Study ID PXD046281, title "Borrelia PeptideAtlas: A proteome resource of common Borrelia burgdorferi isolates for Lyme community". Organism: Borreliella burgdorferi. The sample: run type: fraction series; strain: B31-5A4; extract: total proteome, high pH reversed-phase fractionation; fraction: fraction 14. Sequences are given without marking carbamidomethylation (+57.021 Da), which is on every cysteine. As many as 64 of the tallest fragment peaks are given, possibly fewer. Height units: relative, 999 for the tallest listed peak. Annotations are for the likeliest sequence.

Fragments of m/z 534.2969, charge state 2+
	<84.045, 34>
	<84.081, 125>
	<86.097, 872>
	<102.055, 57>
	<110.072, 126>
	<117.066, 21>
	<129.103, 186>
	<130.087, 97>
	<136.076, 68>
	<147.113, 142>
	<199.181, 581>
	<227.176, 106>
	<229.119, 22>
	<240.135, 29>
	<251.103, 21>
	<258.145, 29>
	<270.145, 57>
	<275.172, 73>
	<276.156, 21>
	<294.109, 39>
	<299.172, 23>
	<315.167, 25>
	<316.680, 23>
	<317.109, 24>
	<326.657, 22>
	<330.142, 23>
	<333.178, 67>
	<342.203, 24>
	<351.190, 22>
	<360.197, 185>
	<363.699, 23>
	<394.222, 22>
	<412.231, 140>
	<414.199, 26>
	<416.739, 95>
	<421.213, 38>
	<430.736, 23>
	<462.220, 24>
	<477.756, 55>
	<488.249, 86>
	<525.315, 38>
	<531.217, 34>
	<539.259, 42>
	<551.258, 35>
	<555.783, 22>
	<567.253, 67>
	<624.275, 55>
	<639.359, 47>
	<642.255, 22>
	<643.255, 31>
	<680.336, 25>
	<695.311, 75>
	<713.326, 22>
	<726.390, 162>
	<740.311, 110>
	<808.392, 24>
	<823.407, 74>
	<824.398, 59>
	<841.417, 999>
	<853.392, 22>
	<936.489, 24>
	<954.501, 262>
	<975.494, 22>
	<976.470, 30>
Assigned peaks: y1 147.11 | y3 275.17 | y4 412.23 | y5 525.32 | y6 639.36 | y7 726.39 | y7 2+ 363.70 | y8 841.42 | y8 2+ 421.21 | y9 954.50 | y9 2+ 477.76 | b2 227.18 | b3 342.20 | y1-H2O 129.10 | y1-NH3 130.09 | y3-NH3 258.15 | y4-H2O 394.22 | y8-H2O 823.41 | y8-NH3 824.40 | y9-H2O 936.49 | a2 199.18 | internal-IN(deam) 229.12 | internal-SNL 315.17 | internal-N(deam)SN 317.11 | K-NH3 immonium 84.08 | L/I immonium 86.10 | H immonium 110.07
Shortlist:
  IIN(deam)SNLHGAK (prob. 0.99)
Modified residues: deamidation on N3 | Elemental formula: C46H78N14O15 | Precursor mass error: +2.0 ppm | Order taken from the database: G8-A9